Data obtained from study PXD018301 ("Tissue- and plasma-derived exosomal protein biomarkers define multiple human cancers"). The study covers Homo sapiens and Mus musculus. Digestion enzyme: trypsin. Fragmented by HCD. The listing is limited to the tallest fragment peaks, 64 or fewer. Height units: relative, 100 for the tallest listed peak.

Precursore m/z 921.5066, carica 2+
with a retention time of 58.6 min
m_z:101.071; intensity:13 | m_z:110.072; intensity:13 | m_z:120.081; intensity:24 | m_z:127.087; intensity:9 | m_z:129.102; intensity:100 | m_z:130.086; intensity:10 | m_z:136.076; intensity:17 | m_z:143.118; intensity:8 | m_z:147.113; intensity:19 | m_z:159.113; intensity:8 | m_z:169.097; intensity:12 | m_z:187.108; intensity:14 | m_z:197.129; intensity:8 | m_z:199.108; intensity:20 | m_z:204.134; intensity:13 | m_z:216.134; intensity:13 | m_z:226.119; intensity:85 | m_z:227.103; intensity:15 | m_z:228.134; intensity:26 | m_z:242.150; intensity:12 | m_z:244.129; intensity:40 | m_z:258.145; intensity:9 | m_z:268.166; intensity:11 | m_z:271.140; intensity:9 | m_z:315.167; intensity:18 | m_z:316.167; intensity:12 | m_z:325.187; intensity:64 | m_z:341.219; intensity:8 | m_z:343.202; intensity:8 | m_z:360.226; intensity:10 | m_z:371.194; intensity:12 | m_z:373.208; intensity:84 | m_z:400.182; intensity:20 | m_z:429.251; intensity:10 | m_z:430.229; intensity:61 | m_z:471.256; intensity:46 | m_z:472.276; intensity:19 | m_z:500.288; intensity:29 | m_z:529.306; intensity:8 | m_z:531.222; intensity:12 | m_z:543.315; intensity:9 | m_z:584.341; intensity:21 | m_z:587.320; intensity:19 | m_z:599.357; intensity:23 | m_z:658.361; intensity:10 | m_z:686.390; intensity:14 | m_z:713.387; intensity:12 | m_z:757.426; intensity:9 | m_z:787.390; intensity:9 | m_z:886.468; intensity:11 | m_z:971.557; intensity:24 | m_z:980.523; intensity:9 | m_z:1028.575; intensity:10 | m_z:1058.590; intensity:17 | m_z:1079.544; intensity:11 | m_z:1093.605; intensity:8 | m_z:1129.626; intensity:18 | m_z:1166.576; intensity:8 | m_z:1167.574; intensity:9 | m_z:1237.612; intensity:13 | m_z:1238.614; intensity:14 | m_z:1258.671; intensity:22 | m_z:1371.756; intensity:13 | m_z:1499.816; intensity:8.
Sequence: [Carbamidomethyl]-VSVQLEASPAFLAVPEK
Confidence: 75%
Precursor neutral mass: 1840.999 Da
Explained peaks:
y_1	147.113
y_3	373.208
y_4	472.276
y_5	543.315
y_9	971.557
y_10	1058.590
y_11	1129.626
y_12	1258.671
y_13	1371.756
y_14	1499.816
b_2	244.129
b_3	343.202
b_4	471.256
b_5	584.341
b_6	713.387
y_1-NH3	130.086
y_2-H2O	258.145
b_2-H2O	226.119
b_3-H2O	325.187
a_1	129.102
a_2	216.134
internal SV-CO	159.113
internal PA	169.097
internal SV	187.108
internal VP	197.129
internal PE-CO	199.108
internal PE	227.103
internal VQ	228.134
internal QL	242.150
internal AVP	268.166
internal SVQ	315.167
internal PAF	316.167
internal VQL	341.219
internal QLE	371.194
internal PAFL	429.251
internal PAFLA	500.288
internal PAFLAV	599.357
imm. Q	101.071
imm. F	120.081